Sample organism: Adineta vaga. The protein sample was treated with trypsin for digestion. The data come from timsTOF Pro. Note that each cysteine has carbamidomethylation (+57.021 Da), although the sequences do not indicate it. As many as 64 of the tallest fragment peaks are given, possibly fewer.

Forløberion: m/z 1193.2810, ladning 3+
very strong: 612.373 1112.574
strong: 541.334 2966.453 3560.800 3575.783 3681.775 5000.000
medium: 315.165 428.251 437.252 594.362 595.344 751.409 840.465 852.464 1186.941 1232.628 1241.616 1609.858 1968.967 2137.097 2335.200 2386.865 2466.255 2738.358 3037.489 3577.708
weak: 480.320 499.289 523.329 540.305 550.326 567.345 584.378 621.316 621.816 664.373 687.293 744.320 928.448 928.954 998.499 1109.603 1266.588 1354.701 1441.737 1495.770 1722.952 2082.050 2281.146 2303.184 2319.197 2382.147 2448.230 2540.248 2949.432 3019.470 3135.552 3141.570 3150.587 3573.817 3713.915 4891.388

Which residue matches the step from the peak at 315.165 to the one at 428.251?
The gap is 113.086, which matches leucine or isoleucine (L/I), residue mass 113.084.

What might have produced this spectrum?
NSLLLAPMPTASTAQILGNNESIEPYTSNLYVR
Confidence: confident, 99%
Other contenders: none found

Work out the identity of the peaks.
437.252 (y3 +YVR), 664.373 (y5 +NL), 751.409 (y6 +S), 852.464 (y7 +T), 1112.574 (y9 +PY), 1241.616 (y10 +E), 621.316 (y10++), 1354.701 (y11 +I), 1441.737 (y12 +S), 928.448 (y16++), 1968.967 (y17 +L), 2082.050 (y18 +I), 2281.146 (y20 +AQ), 2540.248 (y23 +AST), 2738.358 (y25 +PT), 2966.453 (y27 +PM), 3037.489 (y28 +A), 3150.587 (y29 +L), 315.165 (b3 +NSL), 428.251 (b4 +L), 541.334 (b5 +L), 612.373 (b6 +A), 840.465 (b8 +PM), 1109.603 (b11 +PTA), 1609.858 (b16), 1722.952 (b17 +L), 2137.097 (b21), 2466.255 (b24 +SIE), 3141.570 (b30), 998.499 (y8-NH3), 2949.432 (y27-NH3), 3019.470 (y28-H2O), 523.329 (b5-H2O), 594.362 (b6-H2O), 595.344 (b6-NH3), 2319.197 (b23-H2O), 2448.230 (b24-H2O), 584.378 (a6), 621.816 (y10++ M+1), 928.954 (y16++ M+1)

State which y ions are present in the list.
y3, y5, y6, y7, y9, y10, y11, y12, y16, y17, y18, y20, y23, y25, y27, y28 and y29.

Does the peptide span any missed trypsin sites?
Missed sites: 0.